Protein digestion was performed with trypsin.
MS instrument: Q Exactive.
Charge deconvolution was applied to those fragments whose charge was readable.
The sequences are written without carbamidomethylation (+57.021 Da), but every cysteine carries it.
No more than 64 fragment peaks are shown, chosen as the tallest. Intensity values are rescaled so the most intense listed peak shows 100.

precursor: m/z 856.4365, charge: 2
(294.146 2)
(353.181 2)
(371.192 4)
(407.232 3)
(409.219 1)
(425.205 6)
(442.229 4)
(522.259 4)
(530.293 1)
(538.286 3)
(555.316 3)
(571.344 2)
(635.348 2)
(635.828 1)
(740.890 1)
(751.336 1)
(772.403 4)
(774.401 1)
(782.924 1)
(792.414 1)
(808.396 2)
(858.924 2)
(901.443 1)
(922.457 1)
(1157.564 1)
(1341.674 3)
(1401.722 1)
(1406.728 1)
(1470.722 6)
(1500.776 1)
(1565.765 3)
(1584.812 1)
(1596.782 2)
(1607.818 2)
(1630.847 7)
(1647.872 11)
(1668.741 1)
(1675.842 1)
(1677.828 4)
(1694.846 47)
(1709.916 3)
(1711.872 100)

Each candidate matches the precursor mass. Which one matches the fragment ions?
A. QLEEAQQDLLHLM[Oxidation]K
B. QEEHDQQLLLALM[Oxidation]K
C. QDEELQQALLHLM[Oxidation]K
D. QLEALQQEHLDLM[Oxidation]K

Option D. b and y ions matched in the spectrum: 7 for A, 4 for B, 4 for C and 15 for D.

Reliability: almost certain, 99%
Ions assigned:
mz,ion
294.146,y(2)
353.181,b(3)-H2O
371.192,b(3)
407.232,y(3)
425.205,b(4)-NH3
442.229,b(4)
522.259,y(4)
538.286,b(5)-NH3
555.316,b(5)
571.344,y(5)-CH4SO
635.348,y(5)
635.828,y(10)++
772.403,y(6)
792.414,y(13)++
901.443,y(7)
922.457,b(8)-H2O
1157.564,y(9)
1341.674,y(11)
1401.722,b(12)-NH3
1406.728,y(12)-CH4SO
1470.722,y(12)
1565.765,b(13)
1711.872,p